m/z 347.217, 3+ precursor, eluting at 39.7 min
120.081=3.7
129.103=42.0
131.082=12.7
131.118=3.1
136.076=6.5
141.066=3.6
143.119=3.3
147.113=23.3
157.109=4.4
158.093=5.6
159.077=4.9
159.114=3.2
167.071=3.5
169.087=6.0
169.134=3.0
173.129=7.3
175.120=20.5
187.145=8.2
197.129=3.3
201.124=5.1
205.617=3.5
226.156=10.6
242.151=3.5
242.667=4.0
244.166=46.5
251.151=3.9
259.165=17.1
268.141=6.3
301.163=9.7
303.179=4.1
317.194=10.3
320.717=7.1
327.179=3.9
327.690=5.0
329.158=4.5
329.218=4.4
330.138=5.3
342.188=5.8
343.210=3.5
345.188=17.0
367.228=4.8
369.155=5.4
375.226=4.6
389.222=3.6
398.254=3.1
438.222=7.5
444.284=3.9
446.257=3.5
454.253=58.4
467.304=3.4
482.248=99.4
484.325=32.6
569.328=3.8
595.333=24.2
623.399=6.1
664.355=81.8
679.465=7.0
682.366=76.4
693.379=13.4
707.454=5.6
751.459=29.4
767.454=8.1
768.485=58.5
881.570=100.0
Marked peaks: [(175.120, "y1"), (484.325, "y4"), (242.667, "y4^2"), (320.717, "y5^2"), (768.485, "y6"), (881.570, "y7"), (159.077, "b2"), (157.109, "y1-H2O"), (158.093, "y1-NH3"), (623.399, "y5-NH3"), (751.459, "y6-NH3"), (141.066, "b2-H2O"), (131.082, "a2"), (244.166, "a3"), (398.254, "internal LQR")]
Peptide matches:
  GTLQRPLVR [99%]
Formula: C45H82N16O12; Explained intensity: 34%; Neutral mass: 1038.629 Da

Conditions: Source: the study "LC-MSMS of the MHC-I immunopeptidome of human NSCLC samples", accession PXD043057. Sample species: Homo sapiens. The sample: material: lung tumor tissue; clinical group: non-small cell lung carcinoma; extract: MHC class I immunoprecipitation (W6/32), eluted peptides. Keep in mind that nobody digested this sample with a protease before measuring it. Spectra were acquired on orbitrap.